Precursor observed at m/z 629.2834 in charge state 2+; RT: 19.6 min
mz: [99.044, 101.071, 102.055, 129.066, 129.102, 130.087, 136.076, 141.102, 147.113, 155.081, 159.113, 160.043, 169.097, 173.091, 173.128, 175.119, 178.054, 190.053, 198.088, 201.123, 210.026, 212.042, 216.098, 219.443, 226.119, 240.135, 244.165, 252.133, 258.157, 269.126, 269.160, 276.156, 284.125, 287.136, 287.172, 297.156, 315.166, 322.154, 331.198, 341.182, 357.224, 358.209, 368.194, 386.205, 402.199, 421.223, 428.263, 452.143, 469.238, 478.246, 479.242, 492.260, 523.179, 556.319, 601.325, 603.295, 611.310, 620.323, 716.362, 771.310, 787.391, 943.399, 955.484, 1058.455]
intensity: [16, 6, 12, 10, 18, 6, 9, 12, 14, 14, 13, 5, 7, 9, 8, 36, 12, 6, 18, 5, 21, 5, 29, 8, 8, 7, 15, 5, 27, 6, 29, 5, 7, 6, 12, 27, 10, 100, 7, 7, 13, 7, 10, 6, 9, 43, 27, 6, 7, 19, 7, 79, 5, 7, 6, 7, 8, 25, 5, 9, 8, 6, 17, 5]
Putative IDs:
1. AGSVATC(+47.98)QAVM(+15.99)R, 0.90
Theoretical neutral mass: 1256.5489 Da | Mass error: +2.6 ppm | Explained intensity: 60% | Bond coverage: 10 of 11 | Stretches of unproven order: A1-G2
Annotated peaks:
mz,ion
175.119,y1 +R
322.154,y2 +M(+15.99)
421.223,y3 +V
492.260,y4 +A
620.323,y5 +Q
771.310,y6 +C(+47.98)
943.399,y8 +AT
129.066,b2 +AG
216.098,b3 +S
315.166,b4 +V
386.205,b5 +A
258.157,y2-CH4SO
357.224,y3-CH4SO
428.263,y4-CH4SO
556.319,y5-CH4SO
603.295,y5-NH3
198.088,b3-H2O
297.156,b4-H2O
368.194,b5-H2O
469.238,b6-H2O
101.071,a2
287.172,a4
358.209,a5
155.081,int(AT-H2O)
173.091,int(AT)
452.143,int(ATC(+47.98)Q)

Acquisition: The sample under study is from Homo sapiens. RNA pull-down with streptavidin magnetic beads; eluted proteins were run on SDS-PAGE and Coomassie stained, then in-gel digested with trypsin and desalted on C18; analysed by nanoLC-MS/MS (60 min gradient, C18) on a Q Exactive HF-X with DDA in positive mode. Digestion enzyme: trypsin. Spectra were acquired by HCD fragmentation.